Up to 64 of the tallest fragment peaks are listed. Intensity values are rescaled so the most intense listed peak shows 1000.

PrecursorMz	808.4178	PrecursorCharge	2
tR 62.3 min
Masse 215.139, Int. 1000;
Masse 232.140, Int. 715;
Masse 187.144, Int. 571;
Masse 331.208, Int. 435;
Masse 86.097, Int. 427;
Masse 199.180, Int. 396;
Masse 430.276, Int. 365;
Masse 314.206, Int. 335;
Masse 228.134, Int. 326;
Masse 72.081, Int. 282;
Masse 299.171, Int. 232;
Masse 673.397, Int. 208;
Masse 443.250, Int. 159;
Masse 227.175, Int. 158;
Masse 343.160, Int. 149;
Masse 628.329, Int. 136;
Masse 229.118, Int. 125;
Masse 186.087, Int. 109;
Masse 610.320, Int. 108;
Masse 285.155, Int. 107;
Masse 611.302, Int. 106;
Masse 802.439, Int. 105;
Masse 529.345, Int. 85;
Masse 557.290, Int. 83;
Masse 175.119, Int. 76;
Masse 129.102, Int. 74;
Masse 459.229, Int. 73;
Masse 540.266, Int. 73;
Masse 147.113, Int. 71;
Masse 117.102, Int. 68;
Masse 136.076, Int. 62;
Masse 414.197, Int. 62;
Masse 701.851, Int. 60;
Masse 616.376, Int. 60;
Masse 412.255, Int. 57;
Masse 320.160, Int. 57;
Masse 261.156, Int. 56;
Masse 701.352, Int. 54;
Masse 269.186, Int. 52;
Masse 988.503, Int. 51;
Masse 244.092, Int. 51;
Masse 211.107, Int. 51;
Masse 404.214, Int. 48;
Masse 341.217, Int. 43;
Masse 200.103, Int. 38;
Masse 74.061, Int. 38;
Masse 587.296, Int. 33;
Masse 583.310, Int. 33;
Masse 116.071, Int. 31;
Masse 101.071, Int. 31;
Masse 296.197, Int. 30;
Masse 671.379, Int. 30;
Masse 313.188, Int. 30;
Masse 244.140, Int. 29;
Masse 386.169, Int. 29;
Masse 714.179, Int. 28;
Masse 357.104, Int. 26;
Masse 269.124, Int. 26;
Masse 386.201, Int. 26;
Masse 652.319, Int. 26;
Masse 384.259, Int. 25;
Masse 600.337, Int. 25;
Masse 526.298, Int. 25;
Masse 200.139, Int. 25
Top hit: TIVENAGEEGSVVVGR
Estimated confidence: secure
Modified residues: none
Monoisotopic mass: 1614.8213 Da
Cleavages seen: 13 of 15
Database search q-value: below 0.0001
Protein: Hsp60-like protein (CNAG_03891, J9VJ21)
Taxon: Cryptococcus neoformans
Residues whose order the peaks leave open: T1-I2, G7-E8
Peak labels:
| m/z | ion |
|---|---|
| 215.139 | b2 |
| 232.140 | y2 |
| 187.144 | a2 |
| 331.208 | y3 |
| 86.097 | imm. L/I |
| 430.276 | y4 |
| 314.206 | b3 |
| 72.081 | imm. V |
| 673.397 | y7 |
| 443.250 | b4 |
| 343.160 | VEN internal |
| 628.329 | b6 |
| 229.118 | VE internal |
| 186.087 | NA internal |
| 610.320 | b6-H2O |
| 611.302 | b6-NH3 |
| 802.439 | y8 |
| 529.345 | y5 |
| 557.290 | b5 |
| 175.119 | y1 |
| 540.266 | b5-NH3 |
| 414.197 | VENA internal |
| 701.851 | y14^2+ M+1 |
| 616.376 | y6 |
| 701.352 | y14^2+ |
| 988.503 | y10 |
| 244.092 | EN internal |
| 211.107 | VE-H2O internal |
| 74.061 | a1 |
| 587.296 | y12^2+ |
| 296.197 | b3-H2O |
| 600.337 | a6 |

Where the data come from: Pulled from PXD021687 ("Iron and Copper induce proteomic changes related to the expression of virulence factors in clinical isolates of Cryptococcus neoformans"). Origin (species): Cryptococcus neoformans VNI. Sample details: strain: clinical isolate 2807 (VNI); material: cytoplasmic protein extract of yeast cells; medium: minimal medium. Enzyme used for proteolysis: trypsin. MS used: Q Exactive HF.